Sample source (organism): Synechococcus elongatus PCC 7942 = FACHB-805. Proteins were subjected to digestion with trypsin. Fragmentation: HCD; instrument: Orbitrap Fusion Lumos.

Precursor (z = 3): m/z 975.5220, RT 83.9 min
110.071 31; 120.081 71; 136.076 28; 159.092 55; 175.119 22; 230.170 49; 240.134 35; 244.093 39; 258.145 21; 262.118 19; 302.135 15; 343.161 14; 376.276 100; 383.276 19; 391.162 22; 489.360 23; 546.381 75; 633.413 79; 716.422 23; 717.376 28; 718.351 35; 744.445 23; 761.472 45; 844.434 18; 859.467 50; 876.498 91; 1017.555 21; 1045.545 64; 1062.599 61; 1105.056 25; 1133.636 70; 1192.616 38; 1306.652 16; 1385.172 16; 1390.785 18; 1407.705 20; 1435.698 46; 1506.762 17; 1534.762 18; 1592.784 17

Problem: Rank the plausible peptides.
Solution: ILRPESYWFNEVGTVASVDQSGIK(tmt) - 90%

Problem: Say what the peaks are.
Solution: 120.081 imm(F), 136.076 imm(Y), 159.092 imm(W), 230.170 cleaved tag, 240.134 int. VGT-H2O, 244.093 int. NE, 258.145 int. VGT, 262.118 int. FN, 302.135 int. SVD, 343.161 int. NEV, 376.276 y1, 383.276 b3, 391.162 int. FNE, 489.360 y2, 546.381 y3, 633.413 y4, 718.351 b11++, 744.445 y5-NH3, 761.472 y5, 859.467 b7, 876.498 y6, 1017.555 a8, 1045.545 b8, 1062.599 y8, 1133.636 y9, 1192.616 b9, 1306.652 b10, 1390.785 y12, 1407.705 a11, 1435.698 b11, 1506.762 a12, 1534.762 b12